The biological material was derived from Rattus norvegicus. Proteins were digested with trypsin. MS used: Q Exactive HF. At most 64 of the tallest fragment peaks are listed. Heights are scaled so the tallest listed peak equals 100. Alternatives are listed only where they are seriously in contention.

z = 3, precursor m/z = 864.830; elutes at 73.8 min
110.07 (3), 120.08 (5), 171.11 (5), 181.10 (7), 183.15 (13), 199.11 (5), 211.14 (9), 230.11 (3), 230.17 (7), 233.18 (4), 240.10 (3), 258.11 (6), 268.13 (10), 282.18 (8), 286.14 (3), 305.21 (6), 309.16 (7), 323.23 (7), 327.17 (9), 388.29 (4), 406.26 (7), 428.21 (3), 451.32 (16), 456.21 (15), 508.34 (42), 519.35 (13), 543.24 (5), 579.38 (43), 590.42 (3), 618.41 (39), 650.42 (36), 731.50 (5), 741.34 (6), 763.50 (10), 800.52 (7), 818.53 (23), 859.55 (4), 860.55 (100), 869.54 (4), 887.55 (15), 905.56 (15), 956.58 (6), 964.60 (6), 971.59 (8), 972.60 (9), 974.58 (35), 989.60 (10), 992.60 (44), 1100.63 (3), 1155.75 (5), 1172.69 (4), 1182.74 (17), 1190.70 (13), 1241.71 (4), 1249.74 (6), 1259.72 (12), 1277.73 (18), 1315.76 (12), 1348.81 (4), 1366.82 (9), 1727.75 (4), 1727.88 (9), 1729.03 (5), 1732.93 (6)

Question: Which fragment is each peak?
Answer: {"y1": 451.32, "y2": 508.34, "y3": 579.38, "y4": 650.42, "y5": 763.50, "y6": 860.55, "y7": 989.60, "y10": 1315.76, "b1": 406.26, "b2": 519.35, "b3": 618.41, "b4": 731.50, "b5": 818.53, "b6": 905.56, "b7": 992.60, "b9": 1190.70, "b10": 1277.73, "b14": 1732.93, "y7-H2O": 971.59, "y8-NH3": 1100.63, "b5-H2O": 800.52, "b6-H2O": 887.55, "b7-H2O": 974.58, "b9-H2O": 1172.69, "b10-H2O": 1259.72, "a3": 590.42, "a7": 964.60, "a10": 1249.74, "int. PT-CO": 171.11, "int. PT-H2O": 181.10, "int. PL-CO": 183.15, "int. PT": 199.11, "int. PL": 211.14, "int. TQ": 230.11, "int. QE-H2O": 240.10, "int. QE": 258.11, "int. SPT-H2O": 268.13, "int. PLA": 282.18, "int. SPT": 286.14, "int. PTQ-H2O": 309.16, "int. PTQ": 327.17, "int. PTQE": 456.21, "intact tag": 305.21}

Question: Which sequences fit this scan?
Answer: (+304.21)-TLVLSSSPTSPTQEPLAAGK(+304.21)
How sure: secure, 99%